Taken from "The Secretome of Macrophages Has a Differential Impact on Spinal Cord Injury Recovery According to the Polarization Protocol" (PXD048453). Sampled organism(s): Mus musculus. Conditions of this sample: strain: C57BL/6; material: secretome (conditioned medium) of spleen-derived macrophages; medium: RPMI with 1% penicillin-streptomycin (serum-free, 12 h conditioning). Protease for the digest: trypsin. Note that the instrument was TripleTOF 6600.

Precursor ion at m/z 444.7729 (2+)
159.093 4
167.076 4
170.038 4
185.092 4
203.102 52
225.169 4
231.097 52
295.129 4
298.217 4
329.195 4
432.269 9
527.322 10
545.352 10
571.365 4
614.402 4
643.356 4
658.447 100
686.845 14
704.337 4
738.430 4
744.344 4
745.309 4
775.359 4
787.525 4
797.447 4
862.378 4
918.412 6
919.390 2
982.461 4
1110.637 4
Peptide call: TEIIATLK
Reliability: 90%
Could also be: nothing close
PTMs: none
Molecular formula: C40H73N9O13
Calculated mass: 887.5328 Da
Intensity explained: 67%
Cleavages seen: 3 of 7
Residues the ladder does not order: T1-E2, A5-K8
Peak assignments:
159.093 4 ?
167.076 4 ?
170.038 4 ?
185.092 4 ?
203.102 52 a2
225.169 4 ?
231.097 52 b2
295.129 4 ?
298.217 4 int IIA
329.195 4 ?
432.269 9 y4
527.322 10 ?
545.352 10 y5
571.365 4 ?
614.402 4 ?
643.356 4 ?
658.447 100 y6
686.845 14 ?
704.337 4 ?
738.430 4 ?
744.344 4 ?
745.309 4 ?
775.359 4 ?
787.525 4 ?
797.447 4 ?
862.378 4 ?
918.412 6 ?
919.390 2 ?
982.461 4 ?
1110.637 4 ?